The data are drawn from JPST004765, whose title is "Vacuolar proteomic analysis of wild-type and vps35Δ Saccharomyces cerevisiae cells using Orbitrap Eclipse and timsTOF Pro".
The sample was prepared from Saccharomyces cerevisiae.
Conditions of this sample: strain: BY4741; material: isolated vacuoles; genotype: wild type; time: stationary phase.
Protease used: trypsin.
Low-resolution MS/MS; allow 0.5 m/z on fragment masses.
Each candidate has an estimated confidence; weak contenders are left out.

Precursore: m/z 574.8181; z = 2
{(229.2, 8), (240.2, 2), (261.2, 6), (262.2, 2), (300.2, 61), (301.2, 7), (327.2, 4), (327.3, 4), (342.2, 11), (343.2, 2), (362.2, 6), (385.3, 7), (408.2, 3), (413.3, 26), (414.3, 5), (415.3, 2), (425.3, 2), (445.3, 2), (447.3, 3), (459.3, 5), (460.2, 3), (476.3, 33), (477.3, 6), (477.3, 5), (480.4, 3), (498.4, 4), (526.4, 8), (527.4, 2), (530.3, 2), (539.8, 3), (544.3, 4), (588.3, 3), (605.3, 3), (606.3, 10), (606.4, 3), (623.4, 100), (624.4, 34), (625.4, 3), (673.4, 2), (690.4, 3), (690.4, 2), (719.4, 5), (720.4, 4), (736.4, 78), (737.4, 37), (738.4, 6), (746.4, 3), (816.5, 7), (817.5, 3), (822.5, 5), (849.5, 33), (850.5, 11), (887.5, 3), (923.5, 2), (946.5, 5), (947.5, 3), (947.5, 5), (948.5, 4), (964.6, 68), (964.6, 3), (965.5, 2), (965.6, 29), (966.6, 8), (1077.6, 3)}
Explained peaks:
- y5, 623.4
- y6, 736.4
- y8, 964.6
- b3, 300.2
- y6 13C, 737.4
- y5 13C, 624.4
- y4, 476.3
- y7, 849.5
- b4, 413.3
- y7 13C, 850.5
- y5-17, 606.3
- b5, 526.4
- a4, 385.3
- y4 13C, 477.3
- y8-17, 947.5
- y8-18, 946.5
- y4-17, 459.3
- b4 13C, 414.3
- y6-17, 719.4
- a5, 498.4
- y8-17 13C, 948.5
- y5-18, 605.3
- b5 13C, 527.4
- y7(2+), 425.3
- b6, 673.4
Candidates:
1. LADILM[+15.9949]EVTK, probable, 90%
Elemental formula: C50H89N11O17S; Error: +5.0 ppm; Explained intensity: 76%; Bond coverage: 5 of 9; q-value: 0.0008; Protein's organism: Saccharomyces cerevisiae; Observed mass: 1147.622 Da; Order not shown by the fragments: L1-A2, E7-K10